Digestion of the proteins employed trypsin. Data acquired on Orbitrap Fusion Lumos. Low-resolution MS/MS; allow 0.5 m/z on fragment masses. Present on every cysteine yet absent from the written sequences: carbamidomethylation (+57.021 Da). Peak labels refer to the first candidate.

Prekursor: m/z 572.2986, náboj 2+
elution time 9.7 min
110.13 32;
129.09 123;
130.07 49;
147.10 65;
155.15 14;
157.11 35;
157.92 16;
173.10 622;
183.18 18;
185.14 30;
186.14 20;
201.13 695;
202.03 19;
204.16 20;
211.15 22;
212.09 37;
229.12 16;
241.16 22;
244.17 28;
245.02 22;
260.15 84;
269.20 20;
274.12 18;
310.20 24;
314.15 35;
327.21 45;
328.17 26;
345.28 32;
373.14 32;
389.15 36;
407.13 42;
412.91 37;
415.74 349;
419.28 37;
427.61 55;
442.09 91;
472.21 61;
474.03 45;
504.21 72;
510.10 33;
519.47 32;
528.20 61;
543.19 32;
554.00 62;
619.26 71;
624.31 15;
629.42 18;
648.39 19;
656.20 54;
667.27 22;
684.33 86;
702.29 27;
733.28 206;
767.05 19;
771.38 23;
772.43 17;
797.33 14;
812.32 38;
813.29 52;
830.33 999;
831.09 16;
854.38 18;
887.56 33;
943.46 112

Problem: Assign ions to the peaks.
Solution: 147.10: y1 | 260.15: y2 | 389.15: y3 | 504.21: y4 | 619.26: y5 | 310.20: y5++ | 733.28: y6 | 830.33: y7 | 415.74: y7++ | 943.46: y8 | 472.21: y8++ | 201.13: b2 | 314.15: b3 | 129.09: y1-H2O | 812.32: y7-H2O | 813.29: y7-NH3 | 173.10: a2

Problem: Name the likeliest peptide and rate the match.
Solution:
1. SLLPNDDELK (prob. 0.99)

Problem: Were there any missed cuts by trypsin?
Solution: There are none.

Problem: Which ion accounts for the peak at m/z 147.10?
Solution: Ion: y1. m/z: 147.10. Corresponds to the last residue (K), charge 1+.